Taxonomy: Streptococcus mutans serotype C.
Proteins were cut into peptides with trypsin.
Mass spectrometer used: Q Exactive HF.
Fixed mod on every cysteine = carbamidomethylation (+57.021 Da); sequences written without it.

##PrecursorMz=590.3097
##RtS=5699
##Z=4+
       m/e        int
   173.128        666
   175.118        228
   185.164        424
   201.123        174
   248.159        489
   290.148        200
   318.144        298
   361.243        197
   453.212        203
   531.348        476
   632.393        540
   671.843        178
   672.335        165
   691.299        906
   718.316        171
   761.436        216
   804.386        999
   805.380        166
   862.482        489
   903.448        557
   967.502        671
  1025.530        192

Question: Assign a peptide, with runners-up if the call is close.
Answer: NKDFDAIVIPGYYTETGLITK
Estimated confidence: 0.99

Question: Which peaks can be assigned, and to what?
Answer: [(248.159, "y2"), (361.243, "y3"), (531.348, "y5"), (632.393, "y6"), (761.436, "y7"), (862.482, "y8"), (671.843, "y12²⁺"), (691.299, "b6"), (804.386, "b7"), (903.448, "b8"), (318.144, "internal-PGY")]

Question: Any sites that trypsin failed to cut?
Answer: Yes, 1: after K2.